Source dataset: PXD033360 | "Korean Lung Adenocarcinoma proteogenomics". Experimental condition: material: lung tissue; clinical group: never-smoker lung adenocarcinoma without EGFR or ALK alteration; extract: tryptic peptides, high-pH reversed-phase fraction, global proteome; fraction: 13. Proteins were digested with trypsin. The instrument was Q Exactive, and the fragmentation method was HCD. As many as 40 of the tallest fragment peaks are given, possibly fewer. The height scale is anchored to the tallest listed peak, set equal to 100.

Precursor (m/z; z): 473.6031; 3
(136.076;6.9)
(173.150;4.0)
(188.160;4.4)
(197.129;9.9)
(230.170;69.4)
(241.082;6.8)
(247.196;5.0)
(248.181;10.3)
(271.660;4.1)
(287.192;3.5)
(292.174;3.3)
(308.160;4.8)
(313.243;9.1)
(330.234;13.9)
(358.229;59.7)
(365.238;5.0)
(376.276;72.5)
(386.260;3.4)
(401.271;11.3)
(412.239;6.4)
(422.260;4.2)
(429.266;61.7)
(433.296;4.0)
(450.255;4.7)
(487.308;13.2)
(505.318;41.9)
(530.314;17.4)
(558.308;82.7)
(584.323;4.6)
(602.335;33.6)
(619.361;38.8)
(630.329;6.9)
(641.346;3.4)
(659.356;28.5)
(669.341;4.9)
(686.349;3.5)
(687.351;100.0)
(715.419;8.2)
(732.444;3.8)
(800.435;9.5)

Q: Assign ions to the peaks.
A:
| m/z | ion |
|---|---|
| 687.351 | b4+ |
| 558.308 | b3+ |
| 376.276 | y1+ |
| 230.170 | tag ion |
| 429.266 | b2+ |
| 358.229 | b1+ |
| 505.318 | y2+ |
| 619.361 | y3+ |
| 602.335 | y3-NH3+ |
| 659.356 | a4+ |
| 530.314 | a3+ |
| 330.234 | a1+ |
| 487.308 | y2-H2O+ |
| 401.271 | a2+ |
| 800.435 | b5+ |
| 715.419 | y4-NH3+ |
| 412.239 | b2-NH3+ |
| 669.341 | b4-H2O+ |
| 732.444 | y4+ |

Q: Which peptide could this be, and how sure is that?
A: (+229.16)-QAEELNEK(+229.16) [99%]

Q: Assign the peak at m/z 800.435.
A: m/z 800.435 is assigned as b5+, that is, the first 5 residues (QAEEL), charge 1+.